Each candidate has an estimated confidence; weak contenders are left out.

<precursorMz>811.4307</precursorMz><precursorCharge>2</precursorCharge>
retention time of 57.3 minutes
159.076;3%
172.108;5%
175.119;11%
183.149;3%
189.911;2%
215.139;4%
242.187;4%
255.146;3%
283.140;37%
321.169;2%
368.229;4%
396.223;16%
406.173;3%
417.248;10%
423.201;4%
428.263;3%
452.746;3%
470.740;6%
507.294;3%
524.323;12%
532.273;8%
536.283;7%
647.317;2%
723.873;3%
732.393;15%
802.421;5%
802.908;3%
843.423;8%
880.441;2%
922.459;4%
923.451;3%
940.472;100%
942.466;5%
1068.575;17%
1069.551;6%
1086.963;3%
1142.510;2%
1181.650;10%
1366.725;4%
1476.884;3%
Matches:
1. GTPGQLKPPVDDIER, probability 99%
Chemical formula: C70H116N20O24; Mass error: -0.2 ppm; Matched intensity: 79%; Cleavages seen: 9 of 14; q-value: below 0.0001; Protein: Luciferase-like monooxygenase (Rmet_5936, Q1LAN1); Protein positions: 254-268; Organism: Cupriavidus metallidurans; Neutral mass: 1620.847 Da
What each peak is: y1+ at 175.119, y3+ at 417.248, y4+ at 532.273, y7+ at 843.423, y8+ at 940.472, y8++ at 470.740, y9+ at 1068.575, y10+ at 1181.650, y12+ at 1366.725, y13++ at 732.393, b2+ at 159.076, y8-H2O+ at 922.459, y8-NH3+ at 923.451, y13-NH3++ at 723.873, b5-H2O+ at 423.201, b6-H2O+ at 536.283, precursor-H2O++ at 802.421, precursor-NH3++ at 802.908, internal-LK at 242.187, internal-PGQ at 283.140, internal-PGQL at 396.223

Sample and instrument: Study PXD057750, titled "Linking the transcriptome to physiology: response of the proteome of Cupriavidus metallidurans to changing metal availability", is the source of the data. The origin of the sample is Cupriavidus metallidurans CH34. Recorded for this sample: medium: Tris-buffered mineral salt medium with sodium gluconate. Enzyme used for proteolysis: trypsin. MS instrument: Orbitrap Exploris 480 | fragmentation: HCD.